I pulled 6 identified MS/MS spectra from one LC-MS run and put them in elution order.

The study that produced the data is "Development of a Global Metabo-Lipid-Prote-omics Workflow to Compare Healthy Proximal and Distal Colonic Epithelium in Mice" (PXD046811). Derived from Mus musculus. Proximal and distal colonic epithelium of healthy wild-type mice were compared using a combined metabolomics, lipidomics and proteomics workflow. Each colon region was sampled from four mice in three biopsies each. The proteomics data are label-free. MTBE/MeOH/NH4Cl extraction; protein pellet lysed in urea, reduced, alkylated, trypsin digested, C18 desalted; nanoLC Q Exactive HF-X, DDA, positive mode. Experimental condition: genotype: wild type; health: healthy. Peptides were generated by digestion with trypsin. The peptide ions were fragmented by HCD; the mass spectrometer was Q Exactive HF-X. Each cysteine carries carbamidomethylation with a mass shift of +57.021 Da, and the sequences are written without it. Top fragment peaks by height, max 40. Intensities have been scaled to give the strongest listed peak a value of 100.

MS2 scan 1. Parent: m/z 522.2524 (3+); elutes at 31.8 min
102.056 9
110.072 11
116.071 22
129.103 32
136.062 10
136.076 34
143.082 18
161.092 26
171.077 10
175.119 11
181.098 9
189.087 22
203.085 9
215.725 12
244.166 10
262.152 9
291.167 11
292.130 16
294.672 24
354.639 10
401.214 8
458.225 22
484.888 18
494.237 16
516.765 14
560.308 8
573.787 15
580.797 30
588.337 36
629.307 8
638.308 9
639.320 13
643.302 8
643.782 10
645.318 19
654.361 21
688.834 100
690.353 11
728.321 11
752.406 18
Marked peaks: 102.056: imm(E) | 161.092: a(2) | 171.077: b(2)-H2O | 175.119: y(1) | 189.087: b(2) | 262.152: y(2) | 494.237: y(4) | 516.765: y(9)^2 | 580.797: y(10)^2 | 643.302: b(12)-H2O^2 | 643.782: b(12)-NH3^2 | 645.318: y(11)^2 | 688.834: y(12)^2
Possible peptides: {"STSEQGREPVTMSR": "99%"}
Source protein: CTTNBP2 N-terminal-like protein (Cttnbp2nl, Q99LJ0)
Residues: 285-298
Neutral mass: 1563.735 Da

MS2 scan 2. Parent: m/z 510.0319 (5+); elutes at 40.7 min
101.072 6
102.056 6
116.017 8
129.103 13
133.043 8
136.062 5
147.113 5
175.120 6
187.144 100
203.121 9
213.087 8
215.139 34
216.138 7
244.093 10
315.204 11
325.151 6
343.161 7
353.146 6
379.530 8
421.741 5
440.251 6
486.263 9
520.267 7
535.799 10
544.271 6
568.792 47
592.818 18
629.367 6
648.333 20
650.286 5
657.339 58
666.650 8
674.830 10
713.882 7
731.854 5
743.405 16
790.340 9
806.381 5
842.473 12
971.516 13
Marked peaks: 102.056: a(1) | 133.043: imm(C(cam)) | 175.120: y(1) | 379.530: y(9)^3 | 440.251: y(7)^2 | 520.267: y(8)^2 | 568.792: y(9)^2 | 666.650: y(17)^3 | 674.830: y(11)^2 | 731.854: y(12)^2 | 806.381: y(21)^3
Possible peptides: {"EASTCPDVSHNPDPCSLNPHRR": "90%"}
Source protein: Mucin-2 (Muc2, Q80Z19)
Residues: 1021-1042
Neutral mass: 2545.123 Da
Probably co-isolated: TLENVEVNGEKPAK (3+), giving 147.113: y(1) | 215.139: b(2) | 315.204: y(3) | 629.367: y(6) | 743.405: y(7) | 842.473: y(8) | 971.516: y(9)

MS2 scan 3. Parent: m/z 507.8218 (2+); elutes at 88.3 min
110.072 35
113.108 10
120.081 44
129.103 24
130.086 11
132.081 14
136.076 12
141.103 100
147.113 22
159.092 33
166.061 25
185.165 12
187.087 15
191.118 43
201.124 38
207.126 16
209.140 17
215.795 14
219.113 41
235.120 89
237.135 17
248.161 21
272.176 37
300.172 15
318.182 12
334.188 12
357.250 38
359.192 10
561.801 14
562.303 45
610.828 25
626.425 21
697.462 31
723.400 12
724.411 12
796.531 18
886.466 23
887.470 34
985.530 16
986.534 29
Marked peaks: 120.081: imm(F) | 129.103: y(1)-H2O | 130.086: y(1)-NH3 | 147.113: y(1) | 191.118: a(2) | 219.113: b(2) | 300.172: b(3)-H2O | 318.182: b(3) | 357.250: y(3) | 626.425: y(6) | 697.462: y(7) | 796.531: y(8)
Possible peptides: {"AFVAGVLPLK": "99%"}
Source protein: RNA 3'-terminal phosphate cyclase (RtcA, Q9D7H3)
Residues: 196-205
Neutral mass: 1013.629 Da

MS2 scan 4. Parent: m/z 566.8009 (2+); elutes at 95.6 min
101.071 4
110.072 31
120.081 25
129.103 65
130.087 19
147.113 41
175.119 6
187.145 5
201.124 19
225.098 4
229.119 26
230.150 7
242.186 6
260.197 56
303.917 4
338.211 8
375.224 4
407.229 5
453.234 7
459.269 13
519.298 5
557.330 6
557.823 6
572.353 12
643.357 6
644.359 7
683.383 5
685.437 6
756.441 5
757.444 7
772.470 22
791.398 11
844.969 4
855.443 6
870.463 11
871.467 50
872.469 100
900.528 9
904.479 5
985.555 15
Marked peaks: 129.103: y(1)-H2O | 130.087: y(1)-NH3 | 147.113: y(1) | 201.124: a(2) | 229.119: b(2) | 242.186: y(2)-H2O | 260.197: y(2) | 791.398: y(7) | 904.479: y(8)
Possible peptides: {"DLIAEAMEIK": "90%"}
Source protein: Serine/threonine-protein kinase 3 (Stk3, Q9JI10)
Residues: 289-298
Neutral mass: 1131.587 Da

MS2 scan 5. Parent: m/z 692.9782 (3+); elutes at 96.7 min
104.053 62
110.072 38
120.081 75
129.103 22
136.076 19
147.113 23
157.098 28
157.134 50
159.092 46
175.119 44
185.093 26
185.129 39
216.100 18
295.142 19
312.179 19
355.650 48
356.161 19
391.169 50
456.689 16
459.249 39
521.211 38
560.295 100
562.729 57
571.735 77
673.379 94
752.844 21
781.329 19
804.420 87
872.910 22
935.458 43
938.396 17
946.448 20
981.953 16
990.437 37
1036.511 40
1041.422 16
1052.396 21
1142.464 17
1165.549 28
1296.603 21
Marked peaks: 104.053: imm(M) | 110.072: imm(H) | 120.081: imm(F) | 157.098: a(2) | 175.119: y(1) | 185.093: b(2) | 216.100: int. SQ | 295.142: b(3)-H2O | 312.179: y(2) | 355.650: b(6)^2 | 391.169: b(7)^2 | 456.689: b(8)^2 | 459.249: y(3) | 521.211: b(9)^2 | 560.295: y(4) | 562.729: b(10)-H2O^2 | 571.735: b(10)^2 | 673.379: y(5) | 752.844: y(12)^2 | 781.329: b(7) | 804.420: y(6) | 935.458: y(7) | 938.396: y(15)-NH3^2 | 990.437: y(16)^2 | 1036.511: y(8) | 1041.422: b(9) | 1142.464: b(10) | 1165.549: y(9) | 1296.603: y(10)
Possible peptides: {"PSQMEHAMETMMLTFHR": "99%"}
Source protein: Protein S100-A10 (S100a10, P08207)
Residues: 2-18
Neutral mass: 2075.913 Da

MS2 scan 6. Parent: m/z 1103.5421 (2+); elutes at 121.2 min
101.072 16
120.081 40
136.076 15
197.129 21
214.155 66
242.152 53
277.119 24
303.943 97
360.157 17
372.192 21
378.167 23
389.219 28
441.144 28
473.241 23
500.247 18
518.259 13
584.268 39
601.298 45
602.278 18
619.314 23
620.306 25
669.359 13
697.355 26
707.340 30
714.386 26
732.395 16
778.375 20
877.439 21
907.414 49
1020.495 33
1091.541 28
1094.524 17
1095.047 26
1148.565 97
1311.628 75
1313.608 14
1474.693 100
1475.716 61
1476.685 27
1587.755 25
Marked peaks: 101.072: a(1) | 120.081: imm(F) | 136.076: imm(Y) | 214.155: a(2) | 242.152: b(2) | 277.119: int. FE | 360.157: int. FET-H2O | 372.192: b(3)-NH3 | 378.167: int. FET | 389.219: b(3) | 500.247: b(4)-H2O | 518.259: b(4) | 601.298: b(5)-H2O | 602.278: b(5)-NH3 | 619.314: b(5) | 620.306: y(5) | 707.340: y(6) | 714.386: b(6)-H2O | 732.395: b(6) | 778.375: y(7) | 877.439: b(7)-H2O | 907.414: y(8) | 1020.495: y(9) | 1091.541: y(10) | 1094.524: prec-H2O^2 | 1095.047: prec-NH3^2 | 1148.565: y(11) | 1311.628: y(12) | 1474.693: y(13) | 1587.755: y(14)
Possible peptides: {"QIFETIYYGALEASCELAK": "99%"}
Source protein: Ribonucleoside-diphosphate reductase large subunit (Rrm1, P07742)
Residues: 530-548
Neutral mass: 2205.070 Da